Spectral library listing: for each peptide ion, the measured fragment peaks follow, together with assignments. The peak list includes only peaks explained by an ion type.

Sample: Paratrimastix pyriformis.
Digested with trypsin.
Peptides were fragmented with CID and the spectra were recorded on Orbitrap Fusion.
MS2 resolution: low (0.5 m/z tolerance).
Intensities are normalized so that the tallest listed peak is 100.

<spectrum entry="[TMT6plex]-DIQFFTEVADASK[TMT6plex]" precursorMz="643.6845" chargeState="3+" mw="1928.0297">
<mz>777.8 734.2 605.6 376.4 463.3 631.9 698.7 556.0 720.7 546.7 534.3 464.3 377.3 649.5 1110.7 880.5 702.4 586.3 482.4 491.5 1111.6 535.4 981.5 881.4 650.4 587.3 982.5 703.5</mz>
<rel_int>100 98 94 57 53 29 24 21 17 17 16 14 11 8 8 6 6 5 5 4 4 4 3 3 3 2 2 1</rel_int>
<assignment>"b12(2+)" "b11(2+)" "b8(2+)" "y1" "y2" "b9-H2O(2+)" "b10(2+)" "b7(2+)" "y5" "b7-H2O(2+)" "y3" "y2 iso1" "y1 iso1" "y4" "b7" "b5" "y5-H2O" "b3" "b6-H2O(2+)" "b6(2+)" "b7 iso1" "y3 iso1" "b6" "b5 iso1" "y4 iso1" "b3 iso1" "b6 iso1" "y5-H2O iso1"</assignment>
</spectrum>
Probability: 99%

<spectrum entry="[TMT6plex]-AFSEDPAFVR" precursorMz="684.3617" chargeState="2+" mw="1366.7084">
<mz>779.5 589.4 590.3 675.5 301.3 947.4 1094.6</mz>
<rel_int>100 98 7 3 2 2 2</rel_int>
<assignment>"b5" "y5" "y5 iso1" "parent-H2O(2+)" "b1" "b7" "b8"</assignment>
</spectrum>
Probability: 99%

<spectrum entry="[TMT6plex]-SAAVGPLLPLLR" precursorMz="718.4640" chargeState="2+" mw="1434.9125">
<mz>878.6 459.1 938.6 558.3 977.7 615.3 821.5 709.4 388.1 825.5 1119.9 1048.8 481.3 498.3 317.3 1261.9 360.4 530.3 1148.7 431.2 559.2 611.4 1049.7 797.6 910.6</mz>
<rel_int>100 60 60 46 35 35 34 32 29 25 23 23 20 19 13 9 8 7 7 6 6 6 5 5 5</rel_int>
<assignment>"y8" "b3" "b8" "b4" "y9" "b5" "y7" "parent-H2O(2+)" "b2" "b7" "y11" "y10" "y4-NH3" "y4" "b1" "b11" "a2" "a4" "b10" "a3" "b4 iso1" "y5" "y10 iso1" "a7" "a8"</assignment>
</spectrum>
Probability: 99%

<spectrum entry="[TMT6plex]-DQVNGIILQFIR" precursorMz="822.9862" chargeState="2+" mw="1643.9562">
<mz>814.4 1073.8 856.4 969.6 1300.9 345.2 473.2 1082.8 1172.8 959.7 789.5 743.4 686.3 572.2 1210.9 676.4 1471.0 544.3 1358.0 445.3 828.6 563.3 435.3 418.3 902.5 1056.6 1301.8 659.5 546.3 952.6 1173.7</mz>
<rel_int>100 60 58 53 48 34 31 31 28 27 26 26 26 24 19 18 18 17 16 11 10 9 8 8 7 6 6 5 5 4 3</rel_int>
<assignment>"parent-H2O(2+)" "y9" "b6" "b7" "y11" "b1" "b2" "b8" "y10" "y8" "y6" "b5" "b4" "b3" "b9" "y5" "b11" "a3" "b10" "a2" "a6" "y4" "y3" "y3-NH3" "y7" "y9-NH3" "y11 iso1" "y5-NH3" "y4-NH3" "b7-NH3" "y10 iso1"</assignment>
</spectrum>
Probability: 99%

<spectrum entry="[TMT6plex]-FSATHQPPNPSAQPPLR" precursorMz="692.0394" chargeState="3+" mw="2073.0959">
<mz>587.6 901.5 451.5 902.6 773.4 1173.7 865.6 1076.6 774.6 482.3 866.6 387.4 636.3 1077.7 500.0 637.3 483.2</mz>
<rel_int>100 27 19 17 7 7 6 4 4 3 3 3 3 3 2 1 1</rel_int>
<assignment>"y11(2+)" "b6" "b6(2+)" "b6 iso1" "b5" "y11" "y8" "y10" "b5 iso1" "y4" "y8 iso1" "b5(2+)" "b4" "y10 iso1" "b7(2+)" "b4 iso1" "y4 iso1"</assignment>
</spectrum>
Probability: 99%